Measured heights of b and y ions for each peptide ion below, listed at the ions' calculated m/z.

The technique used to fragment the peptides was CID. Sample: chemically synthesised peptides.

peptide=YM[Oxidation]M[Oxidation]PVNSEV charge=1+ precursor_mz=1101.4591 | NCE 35
311.106 5 b2
448.204 3 y4
458.141 31 b3
547.272 1 y5
555.194 2 b4
644.325 100 y6
654.263 49 b5
768.305 47 b6
791.360 81 y7
855.338 31 b7
938.396 5 y8
984.380 81 b8

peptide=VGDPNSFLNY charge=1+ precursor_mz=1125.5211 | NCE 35
369.177 1 b4
409.208 1 y3
483.220 8 b5
556.277 2 y4
570.252 10 b6
643.309 2 y5
717.320 64 b7
757.352 1 y6
830.404 100 b8
854.404 70 y7
944.447 60 b9
969.431 9 y8
1026.453 2 y9

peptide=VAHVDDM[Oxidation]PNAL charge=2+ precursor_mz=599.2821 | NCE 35
203.139 1 y2
308.172 1 b3
317.182 1 y3
319.151 1 b6^2
407.240 1 b4
414.235 15 y4
441.195 1 b8^2
498.216 12 b9^2
514.229 1 y9^2
522.267 1 b5
533.735 100 b10^2
549.748 1 y10^2
561.270 2 y5
637.294 3 b6
676.297 1 y6
784.329 24 b7
791.324 1 y7
881.382 1 b8
890.392 1 y8
995.425 5 b9
1027.451 1 y9
1066.462 2 b10
1098.488 1 y10

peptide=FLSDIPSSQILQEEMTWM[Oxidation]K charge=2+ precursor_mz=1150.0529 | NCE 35
348.192 1 b3
463.219 10 b4
480.228 7 y3
576.303 17 b5
581.275 10 y4
606.275 1 y9^2
673.356 2 b6
712.316 8 y5
760.388 2 b7
770.363 6 y12^2
841.358 9 y6
847.420 1 b8
862.405 44 y14^2
918.947 7 y15^2
970.401 17 y7
975.478 7 b9
976.461 6 y16^2
1019.977 16 y17^2
1076.519 14 y18^2
1088.562 20 b10
1098.459 22 y8
1201.646 8 b11
1211.543 26 y9
1324.628 11 y10
1329.705 10 b12
1452.686 6 y11
1458.747 3 b13
1539.718 6 y12
1587.790 5 b14
1626.750 4 y13
1718.831 6 b15
1723.803 100 y14
1819.878 4 b16
1836.887 3 y15
1951.914 1 y16

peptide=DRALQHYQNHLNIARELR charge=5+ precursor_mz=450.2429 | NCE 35
172.090 1 b3^2
175.119 5 y1
191.787 1 y4^3
209.126 1 y3^2
241.130 1 b6^3
253.161 1 y6^3
272.135 3 b2
287.177 1 y4^2
288.203 24 y2
291.175 1 y7^3
292.661 5 b5^2
295.484 1 b7^3
322.696 7 y5^2
328.870 12 y8^3
343.172 7 b3
361.191 20 b6^2
374.556 18 y9^3
376.184 1 b9^3
379.238 20 y6^2
412.570 73 y10^3
417.246 22 y3
421.871 22 b10^3
436.259 100 y7^2
455.257 2 y11^3
456.257 13 b4
459.565 5 b11^3
492.801 58 y8^2
497.580 6 b12^3
506.752 8 b8^2
509.611 55 y12^3
535.274 4 b13^3
561.331 8 y9^2
563.773 30 b9^2
573.347 1 y4
584.315 38 b5
597.984 1 y14^3
610.987 3 b15^3
618.352 40 y10^2
632.302 44 b10^2
635.678 1 y15^3
644.384 1 y5
659.357 1 y16^3
682.381 5 y11^2
688.845 4 b11^2
691.696 1 b17^3
721.374 5 b6
745.866 2 b12^2
757.468 1 y6
763.913 9 y12^2
802.408 1 b13^2
832.442 1 y13^2
871.511 1 y7
884.437 1 b7
896.472 1 y14^2
984.595 1 y8
1012.496 1 b8
1126.539 1 b9

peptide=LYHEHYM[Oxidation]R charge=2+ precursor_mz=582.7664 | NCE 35
175.119 1 y1
272.132 5 b4^2
277.155 1 b2
322.154 5 y2
340.661 2 b5^2
376.163 2 y5^2
414.214 35 b3
422.193 4 b6^2
444.693 100 y6^2
485.218 22 y3
526.224 9 y7^2
543.256 42 b4
622.277 33 y4
680.315 12 b5
751.319 41 y5
843.378 3 b6
888.378 16 y6
990.414 5 b7

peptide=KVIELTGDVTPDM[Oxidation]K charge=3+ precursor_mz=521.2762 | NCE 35
147.113 1 y1
171.131 1 b3^2
205.091 1 y3^2
228.171 1 b2
235.652 1 b4^2
253.618 18 y4^2
292.194 1 b5^2
294.148 7 y2
304.141 24 y5^2
341.255 6 b3
342.718 5 b6^2
353.676 9 y6^2
371.229 1 b7^2
409.175 3 y3
411.189 3 y7^2
428.742 11 b8^2
439.700 10 y8^2
470.297 7 b4
478.277 77 b9^2
490.224 10 y9^2
506.228 100 y4
528.800 17 b10^2
546.766 2 y10^2
577.327 1 b11^2
583.381 11 b5
607.276 74 y5
611.287 3 y11^2
634.840 1 b12^2
667.829 9 y12^2
684.429 11 b6
706.344 7 y6
708.358 9 b13^2
717.363 1 y13^2
741.451 3 b7
821.371 3 y7
856.477 23 b8
878.392 3 y8
955.546 13 b9
979.440 1 y9
1056.594 6 b10
1092.524 1 y10

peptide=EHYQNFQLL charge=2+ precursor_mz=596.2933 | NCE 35
245.186 15 y2
267.109 1 b2
279.619 1 b4^2
373.245 5 y3
410.175 2 b6^2
430.172 1 b3
474.204 16 b7^2
520.313 4 y4
530.746 100 b8^2
558.231 4 b4
634.356 2 y5
672.274 5 b5
762.414 1 y6
819.342 10 b6
925.478 1 y7
947.401 37 b7
1060.485 6 b8
1062.537 1 y8

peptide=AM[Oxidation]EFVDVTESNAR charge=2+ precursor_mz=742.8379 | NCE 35
219.080 3 b2
246.156 2 y2
348.122 9 b3
360.199 6 y3
388.698 1 y7^2
446.212 1 y8^2
447.231 28 y4
495.191 17 b4
569.280 1 y10^2
576.274 34 y5
594.259 34 b5
633.802 1 y11^2
677.321 86 y6
707.319 4 y12^2
709.286 19 b6
776.390 26 y7
808.355 39 b7
891.417 100 y8
909.402 12 b8
990.485 45 y9
1038.445 11 b9
1125.477 4 b10
1137.553 19 y10
1239.520 2 b11
1266.596 26 y11
1310.557 3 b12
1413.631 1 y12

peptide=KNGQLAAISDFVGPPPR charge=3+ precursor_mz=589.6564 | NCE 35
175.119 1 y1
185.116 1 y3^2
233.642 22 y4^2
243.145 1 b2
262.153 3 y5^2
271.158 1 b5^2
272.172 2 y2
300.167 1 b3
306.677 1 b6^2
311.687 3 y6^2
342.195 1 b7^2
369.224 6 y3
385.221 2 y7^2
398.737 3 b8^2
428.225 2 b4
442.253 2 b9^2
442.735 2 y8^2
466.277 81 y4
486.251 3 y9^2
499.767 5 b10^2
523.299 100 y5
541.309 3 b5
542.793 3 y10^2
573.301 29 b11^2
578.311 3 y11^2
612.346 4 b6
613.830 12 y12^2
622.367 66 y6
622.835 66 b12^2
651.346 86 b13^2
670.372 1 y13^2
683.383 5 b7
699.872 8 b14^2
748.399 2 b15^2
762.912 1 y15^2
769.436 5 y7
796.468 5 b8
883.500 1 b9
884.462 4 y8
971.495 4 y9
998.527 2 b10
1084.579 1 y10
1145.595 3 b11
1155.616 1 y11
1226.653 1 y12
1244.663 1 b12
1301.685 7 b13

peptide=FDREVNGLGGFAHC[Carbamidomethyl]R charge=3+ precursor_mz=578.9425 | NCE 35
175.119 7 y1
210.106 1 b3^2
236.608 8 y3^2
263.103 3 b2
272.126 17 y4^2
324.161 3 b5^2
335.150 22 y2
345.661 12 y5^2
374.171 30 y6^2
381.182 7 b6^2
402.682 67 y7^2
409.693 7 b7^2
419.204 9 b3
459.224 16 y8^2
466.235 12 b8^2
472.209 69 y3
487.735 14 y9^2
494.746 14 b9^2
523.257 10 b10^2
543.246 78 y4
548.246 20 b4
632.309 8 b12^2
647.315 13 b5
658.812 7 y12^2
690.314 23 y5
700.839 28 b13^2
736.862 11 y13^2
747.336 37 y6
761.358 19 b6
780.854 7 b14^2
794.376 15 y14^2
804.357 100 y7
818.379 33 b7
917.441 4 y8
931.463 37 b8
974.463 5 y9
988.485 15 b9
1045.506 14 b10
1192.575 3 b11
1263.612 3 b12

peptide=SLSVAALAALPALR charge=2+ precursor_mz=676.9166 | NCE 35
201.123 1 b2
288.155 1 b3
288.203 1 y2
356.229 1 y7^2
359.240 1 y3
387.224 1 b4
448.290 1 y9^2
456.293 100 y4
458.261 2 b5
529.298 2 b6
533.343 1 y11^2
569.377 43 y5
576.859 1 y12^2
633.401 1 y13^2
640.414 36 y6
642.382 7 b7
711.451 27 y7
713.419 10 b8
784.456 21 b9
824.535 14 y8
895.572 6 y9
897.540 50 b10
966.609 4 y10
994.593 1 b11
1065.630 1 b12
1065.678 1 y11
1152.710 1 y12
1178.714 2 b13